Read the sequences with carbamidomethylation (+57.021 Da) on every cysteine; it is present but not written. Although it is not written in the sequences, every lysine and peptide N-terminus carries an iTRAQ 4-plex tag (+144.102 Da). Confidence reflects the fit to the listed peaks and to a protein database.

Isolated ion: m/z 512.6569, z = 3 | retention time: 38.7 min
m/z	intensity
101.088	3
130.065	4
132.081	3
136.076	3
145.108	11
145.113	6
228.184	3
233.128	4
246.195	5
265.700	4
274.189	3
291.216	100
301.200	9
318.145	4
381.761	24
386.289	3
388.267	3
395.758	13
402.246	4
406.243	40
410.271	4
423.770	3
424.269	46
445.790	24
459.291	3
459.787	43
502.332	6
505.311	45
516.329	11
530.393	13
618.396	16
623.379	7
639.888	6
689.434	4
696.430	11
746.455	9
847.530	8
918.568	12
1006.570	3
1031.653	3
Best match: LKPYGALVDK [very strong]
Modifications: only the fixed ones; Calculated mass: 1534.9448 Da; Matched intensity: 77%; Cleavages seen: 8 of 9; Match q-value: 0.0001; Species: Homo sapiens
Peaks accounted for:
136.08,imm Y
145.11,cleaved tag
265.70,b(2)++
274.19,y(1)-NH3+
291.22,y(1)+
318.15,int. PYG
395.76,b(4)++
406.24,y(2)+
424.27,b(5)++
459.79,b(6)++
505.31,y(3)+
516.33,b(7)++
530.39,b(2)+
618.40,y(4)+
623.38,b(9)++
639.89,y(9)++
689.43,y(5)+
746.46,y(6)+
847.53,b(5)+
918.57,b(6)+
1006.57,y(8)+
1031.65,b(7)+

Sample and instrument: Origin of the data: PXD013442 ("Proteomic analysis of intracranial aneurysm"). Source species: Homo sapiens. Recorded for this sample: material: brain vessel tissue; groups in itraq mix: control and three intracranial aneurysm subgroups (pooled). Proteins were cut into peptides with trypsin. Note that the data were acquired on LTQ Orbitrap with HCD fragmentation.